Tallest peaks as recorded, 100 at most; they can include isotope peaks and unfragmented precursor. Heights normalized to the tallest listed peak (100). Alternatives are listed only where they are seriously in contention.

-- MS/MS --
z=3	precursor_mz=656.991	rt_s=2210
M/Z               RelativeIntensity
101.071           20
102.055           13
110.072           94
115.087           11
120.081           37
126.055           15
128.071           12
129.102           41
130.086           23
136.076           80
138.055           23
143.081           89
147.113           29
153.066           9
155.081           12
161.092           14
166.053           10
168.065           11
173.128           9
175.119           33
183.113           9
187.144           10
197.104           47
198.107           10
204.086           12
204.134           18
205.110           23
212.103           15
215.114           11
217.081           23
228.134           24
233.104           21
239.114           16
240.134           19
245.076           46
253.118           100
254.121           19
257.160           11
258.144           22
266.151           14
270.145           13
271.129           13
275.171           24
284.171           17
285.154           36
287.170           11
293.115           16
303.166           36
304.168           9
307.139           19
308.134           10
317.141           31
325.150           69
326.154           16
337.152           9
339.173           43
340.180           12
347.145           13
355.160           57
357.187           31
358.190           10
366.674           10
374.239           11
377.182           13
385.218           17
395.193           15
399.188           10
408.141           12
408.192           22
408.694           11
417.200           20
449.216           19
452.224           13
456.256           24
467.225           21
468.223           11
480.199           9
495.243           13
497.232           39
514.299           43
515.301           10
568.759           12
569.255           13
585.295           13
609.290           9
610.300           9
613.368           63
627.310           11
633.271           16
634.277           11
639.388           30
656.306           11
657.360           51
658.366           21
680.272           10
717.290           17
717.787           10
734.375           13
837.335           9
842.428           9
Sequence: HTEQHVTVGM[+15.9949]VGYPNVGK (firm)
Formula: C85H133N25O27S
Monoisotopic mass: 1967.9523 Da
Share of listed intensity explained: 28%
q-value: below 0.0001
From protein: Large subunit GTPase 1 homolog (Ns3, Q9W590)
Position in protein: 333-350
Taxon: Drosophila melanogaster
Labelled peaks:
147.113 y1 +K
204.134 y2 +G
514.299 y5 +PNV
734.375 y7 +GY
239.114 b2 +HT
633.271 b5 +EQH
317.141 b5^2
366.674 b6^2 +V
417.200 b7^2 +T
495.243 b9^2 +VG
568.759 b10^2 +M[+15.9949]
129.102 y1-18
130.086 y1-17
610.300 y12-18^2
308.134 b5-18^2
408.192 b7-18^2
609.290 b11-18^2
240.134 internal TVG-18
258.144 internal TVG
101.071 immonium Q
102.055 immonium E
110.072 immonium H
136.076 immonium Y
408.694 b7-18^2 isotope
515.301 y5 isotope
569.255 b10^2 isotope
634.277 b5 isotope

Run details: Sample origin: Drosophila melanogaster. The sample was digested using trypsin. For these measurements the instrument was Q Exactive and fragmentation was done by HCD.